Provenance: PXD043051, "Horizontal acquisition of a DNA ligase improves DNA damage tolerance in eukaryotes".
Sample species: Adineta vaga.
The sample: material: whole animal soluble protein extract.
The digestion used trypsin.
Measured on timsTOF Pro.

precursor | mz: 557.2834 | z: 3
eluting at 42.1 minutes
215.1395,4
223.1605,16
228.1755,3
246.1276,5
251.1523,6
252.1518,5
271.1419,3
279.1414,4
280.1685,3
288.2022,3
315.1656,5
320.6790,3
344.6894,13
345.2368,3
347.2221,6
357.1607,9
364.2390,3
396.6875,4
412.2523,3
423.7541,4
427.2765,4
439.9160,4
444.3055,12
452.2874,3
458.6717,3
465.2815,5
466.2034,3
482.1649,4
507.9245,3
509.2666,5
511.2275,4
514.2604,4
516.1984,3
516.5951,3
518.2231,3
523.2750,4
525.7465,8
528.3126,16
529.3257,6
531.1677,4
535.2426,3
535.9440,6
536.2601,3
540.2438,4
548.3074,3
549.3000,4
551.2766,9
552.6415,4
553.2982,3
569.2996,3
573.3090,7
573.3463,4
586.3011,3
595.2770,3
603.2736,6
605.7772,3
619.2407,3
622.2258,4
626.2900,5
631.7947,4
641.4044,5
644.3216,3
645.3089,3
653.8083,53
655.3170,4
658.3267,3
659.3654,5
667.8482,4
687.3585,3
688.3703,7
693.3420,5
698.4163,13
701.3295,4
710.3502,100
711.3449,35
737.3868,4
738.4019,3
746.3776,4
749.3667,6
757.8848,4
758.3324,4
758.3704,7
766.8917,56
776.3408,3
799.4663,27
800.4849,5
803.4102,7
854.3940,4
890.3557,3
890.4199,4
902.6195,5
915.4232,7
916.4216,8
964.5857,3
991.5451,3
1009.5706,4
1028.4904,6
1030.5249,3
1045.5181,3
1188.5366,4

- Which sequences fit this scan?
  HLLTC(cam)LEDEDRLR 99%

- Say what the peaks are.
  215.1395 [int(LT)] | 251.1523 [b2] | 280.1685 [y4++] | 288.2022 [y2] | 344.6894 [y5++] | 364.2390 [b3] | 427.2765 [y3-NH3] | 444.3055 [y3] | 465.2815 [b4] | 514.2604 [y8-H2O++] | 523.2750 [y8++] | 551.2766 [precursor-H2O+++] | 603.2736 [y9++] | 653.8083 [y10++] | 688.3703 [y5] | 701.3295 [y11-H2O++] | 710.3502 [y11++] | 738.4019 [b6] | 757.8848 [y12-H2O++] | 758.3704 [y12-NH3++] | 766.8917 [y12++] | 803.4102 [y6] | 915.4232 [y7-NH3] | 916.4216 [y7-NH3 isotope] | 1028.4904 [y8-NH3] | 1045.5181 [y8] | 1188.5366 [y9-NH3]

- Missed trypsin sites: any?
  Cleavage did not occur after R11; the total is 1.

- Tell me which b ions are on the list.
  b2, b3, b4 and b6.

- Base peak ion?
  The ion observed at m/z 710.3502 is y11++. It represents the last 11 residues (LTCLEDEDRLR), charge 2+.

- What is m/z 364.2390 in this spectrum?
  The peak at m/z 364.2390 is b3: the first 3 residues (HLL), charge 1+.